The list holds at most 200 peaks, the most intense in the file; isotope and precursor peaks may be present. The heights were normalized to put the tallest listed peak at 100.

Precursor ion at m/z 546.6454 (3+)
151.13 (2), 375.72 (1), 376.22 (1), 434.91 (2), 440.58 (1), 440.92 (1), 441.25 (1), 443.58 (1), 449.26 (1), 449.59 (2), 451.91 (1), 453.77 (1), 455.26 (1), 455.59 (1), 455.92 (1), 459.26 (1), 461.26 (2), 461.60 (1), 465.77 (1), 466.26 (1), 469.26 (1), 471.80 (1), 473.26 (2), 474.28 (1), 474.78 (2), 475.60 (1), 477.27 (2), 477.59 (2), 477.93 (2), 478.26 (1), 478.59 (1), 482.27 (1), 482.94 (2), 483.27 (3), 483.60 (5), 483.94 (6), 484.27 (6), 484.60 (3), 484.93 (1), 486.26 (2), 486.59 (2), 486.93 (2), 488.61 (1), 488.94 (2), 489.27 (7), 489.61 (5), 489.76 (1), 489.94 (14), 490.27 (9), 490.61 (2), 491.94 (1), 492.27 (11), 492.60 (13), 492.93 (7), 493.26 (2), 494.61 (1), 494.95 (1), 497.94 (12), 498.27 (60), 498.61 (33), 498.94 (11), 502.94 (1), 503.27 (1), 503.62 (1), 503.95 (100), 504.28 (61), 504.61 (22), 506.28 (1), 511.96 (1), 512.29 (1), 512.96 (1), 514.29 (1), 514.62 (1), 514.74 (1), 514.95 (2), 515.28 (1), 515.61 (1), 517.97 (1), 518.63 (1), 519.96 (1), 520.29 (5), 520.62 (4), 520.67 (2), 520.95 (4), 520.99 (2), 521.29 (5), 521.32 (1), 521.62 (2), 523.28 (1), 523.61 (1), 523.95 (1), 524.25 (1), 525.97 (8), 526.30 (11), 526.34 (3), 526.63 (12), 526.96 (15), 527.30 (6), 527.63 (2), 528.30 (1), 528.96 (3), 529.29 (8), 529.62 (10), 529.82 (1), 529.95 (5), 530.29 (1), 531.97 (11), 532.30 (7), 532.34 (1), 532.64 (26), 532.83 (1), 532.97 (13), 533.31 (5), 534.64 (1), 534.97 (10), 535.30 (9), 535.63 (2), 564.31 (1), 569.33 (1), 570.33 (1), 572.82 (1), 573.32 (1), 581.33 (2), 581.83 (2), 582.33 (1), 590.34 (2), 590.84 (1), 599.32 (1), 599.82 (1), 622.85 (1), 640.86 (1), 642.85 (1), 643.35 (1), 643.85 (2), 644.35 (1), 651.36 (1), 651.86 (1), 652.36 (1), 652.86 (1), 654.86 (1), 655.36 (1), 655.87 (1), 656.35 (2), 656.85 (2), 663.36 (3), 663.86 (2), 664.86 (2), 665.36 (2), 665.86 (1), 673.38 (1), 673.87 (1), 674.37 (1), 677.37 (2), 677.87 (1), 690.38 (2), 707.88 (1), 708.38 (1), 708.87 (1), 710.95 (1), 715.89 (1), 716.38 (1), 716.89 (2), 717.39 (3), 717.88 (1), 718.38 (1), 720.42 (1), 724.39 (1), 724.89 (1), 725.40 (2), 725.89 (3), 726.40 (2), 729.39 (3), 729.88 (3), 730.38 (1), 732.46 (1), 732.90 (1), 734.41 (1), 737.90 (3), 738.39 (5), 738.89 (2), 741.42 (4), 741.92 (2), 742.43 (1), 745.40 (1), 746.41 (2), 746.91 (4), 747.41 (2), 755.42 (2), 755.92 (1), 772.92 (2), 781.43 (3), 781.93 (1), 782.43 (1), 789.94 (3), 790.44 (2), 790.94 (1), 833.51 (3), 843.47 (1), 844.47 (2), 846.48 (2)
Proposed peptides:
  RRWHRRVNTTQK	0.90
PTMs: none | Share of listed intensity explained: 6% | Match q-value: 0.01 | Source protein: Large ribosomal subunit protein uL4 (RPL4, P36578) | Protein positions: 109-120 | Precursor neutral mass: 1636.914 Da
Annotation:
| m/z | ion |
|---|---|
| 459.26 | y4-H2O |
| 466.26 | b6-NH3++ |
| 474.78 | b6++ |
| 477.27 | y4 |
| 482.27 | b3-NH3 |
| 494.61 | y11+++ |
| 494.95 | y11+++ isotope |
| 570.33 | y9++ |
| 572.82 | b8-NH3++ |
| 573.32 | b8-NH3++ isotope |
| 581.33 | b8++ |
| 581.83 | b8++ isotope |
| 582.33 | b8++ 2nd isotope |
| 622.85 | b9-H2O++ |
| 654.86 | y10-NH3++ |
| 655.36 | y10-NH3++ isotope |
| 655.87 | y10-NH3++ 2nd isotope |
| 663.36 | y10++ |
| 663.86 | y10++ isotope |
| 673.38 | b10-H2O++ |
| 673.87 | b10-NH3++ |
| 690.38 | y6 |
| 732.90 | y11-NH3++ |
| 737.90 | b11-NH3++ |
| 738.39 | b11-NH3++ isotope |
| 738.89 | b11-NH3++ 2nd isotope |
| 741.42 | y11++ |
| 741.92 | y11++ isotope |
| 746.41 | b11++ |
| 846.48 | y7 |

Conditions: Organism of origin: Homo sapiens. Experimental condition: material: CD34-enriched hematopoietic progenitor cells from mobilized blood; clinical group: benign (no hematological malignancy); extract: HLA class I peptides (W6/32 immunoaffinity); method: nano-LC-MS/MS, Orbitrap Fusion Lumos, CID, positive. Prep note: protease digestion skipped. Peptide fragmentation: CID.